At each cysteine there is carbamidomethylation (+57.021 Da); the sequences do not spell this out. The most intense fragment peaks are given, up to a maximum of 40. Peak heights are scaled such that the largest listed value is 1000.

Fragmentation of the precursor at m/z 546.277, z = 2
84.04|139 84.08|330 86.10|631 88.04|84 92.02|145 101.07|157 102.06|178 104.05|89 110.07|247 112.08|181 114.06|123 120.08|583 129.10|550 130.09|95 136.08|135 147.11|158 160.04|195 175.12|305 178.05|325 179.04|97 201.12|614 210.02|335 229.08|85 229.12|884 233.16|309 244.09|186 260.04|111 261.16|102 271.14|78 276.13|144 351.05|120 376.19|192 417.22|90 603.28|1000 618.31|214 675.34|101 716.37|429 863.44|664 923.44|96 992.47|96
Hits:
1) VEFLGEQNR (confident)
Formula: C47H74N14O16 | Theoretical neutral mass: 1090.5407 Da | Bond coverage: 6 of 8 | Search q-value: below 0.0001 | Observed mass: 1090.539 Da | Order taken from the database: G5-E6, Q7-N8
Peak assignments: immonium E-H2O (84.04) | immonium L/I (86.10) | immonium Q (101.07) | immonium E (102.06) | immonium F (120.08) | y1 (175.12) | a2 (201.12) | b2 (229.12) | int. FL-CO (233.16) | int. FL (261.16) | b3 (376.19) | y3 (417.22) | y5 (603.28) | b6 (675.34) | y6 (716.37) | y7 (863.44) | y8 (992.47)

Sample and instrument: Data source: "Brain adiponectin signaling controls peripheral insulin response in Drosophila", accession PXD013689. Sample species: Drosophila melanogaster. Experimental condition: material: whole larvae lysate; extract: anti-Myc immunoprecipitation. Digested with trypsin. The spectra were recorded on Q Exactive.